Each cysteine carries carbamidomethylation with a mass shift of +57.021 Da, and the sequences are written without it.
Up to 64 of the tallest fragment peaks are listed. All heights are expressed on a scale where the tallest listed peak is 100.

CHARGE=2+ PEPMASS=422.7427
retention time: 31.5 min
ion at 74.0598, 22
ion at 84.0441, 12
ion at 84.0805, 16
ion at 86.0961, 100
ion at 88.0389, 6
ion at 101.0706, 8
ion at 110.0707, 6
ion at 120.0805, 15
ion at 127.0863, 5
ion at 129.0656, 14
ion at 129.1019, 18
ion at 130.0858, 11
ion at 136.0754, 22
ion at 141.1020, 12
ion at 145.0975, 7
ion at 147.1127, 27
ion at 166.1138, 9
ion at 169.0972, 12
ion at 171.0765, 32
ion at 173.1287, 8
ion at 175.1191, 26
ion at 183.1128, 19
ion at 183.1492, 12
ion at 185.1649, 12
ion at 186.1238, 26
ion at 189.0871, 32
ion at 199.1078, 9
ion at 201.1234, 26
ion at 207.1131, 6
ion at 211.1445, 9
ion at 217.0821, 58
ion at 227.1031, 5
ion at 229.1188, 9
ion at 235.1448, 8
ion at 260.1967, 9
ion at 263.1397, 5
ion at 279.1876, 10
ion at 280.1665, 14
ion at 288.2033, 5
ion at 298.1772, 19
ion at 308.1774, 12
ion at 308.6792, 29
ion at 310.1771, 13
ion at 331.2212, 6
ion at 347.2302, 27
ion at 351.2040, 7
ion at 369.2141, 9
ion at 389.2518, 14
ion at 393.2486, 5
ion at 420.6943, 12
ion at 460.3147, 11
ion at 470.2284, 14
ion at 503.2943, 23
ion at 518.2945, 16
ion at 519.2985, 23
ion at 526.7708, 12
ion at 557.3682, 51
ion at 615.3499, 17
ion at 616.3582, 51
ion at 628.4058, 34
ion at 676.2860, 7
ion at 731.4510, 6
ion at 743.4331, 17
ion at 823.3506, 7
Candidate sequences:
1) TDAPLSIK (confident)
Molecular formula: C37H65N9O13
Bonds covered: 7 of 7
Protein: Heat shock protein 75, putative (TGME49_292920, A0A125YFW3)
Taxon: Toxoplasma gondii
Observed mass: 843.471 Da
Residues the ladder does not order: none
Matched peaks:
ion	m/z
a1	74.0598
Imm-K-17	84.0805
Imm-L/I	86.0961
Imm-D	88.0389
y1-18	129.1019
y1-17	130.0858
y1	147.1127
a2	189.0871
b2	217.0821
y2	260.1967
y5^2+	279.1876
internal PLS-18	280.1665
internal PLS	298.1772
y3	347.2302
internal APLS	369.2141
y4	460.3147
y5	557.3682
y6	628.4058
y7	743.4331

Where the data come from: Sample origin: Toxoplasma gondii ME49. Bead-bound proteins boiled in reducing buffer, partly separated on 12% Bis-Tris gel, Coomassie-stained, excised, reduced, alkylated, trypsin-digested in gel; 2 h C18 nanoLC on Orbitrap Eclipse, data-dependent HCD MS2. Recorded for this sample: strain: ME49; extract: in-gel tryptic digest. Digest: trypsin. These spectra were measured on Orbitrap Eclipse.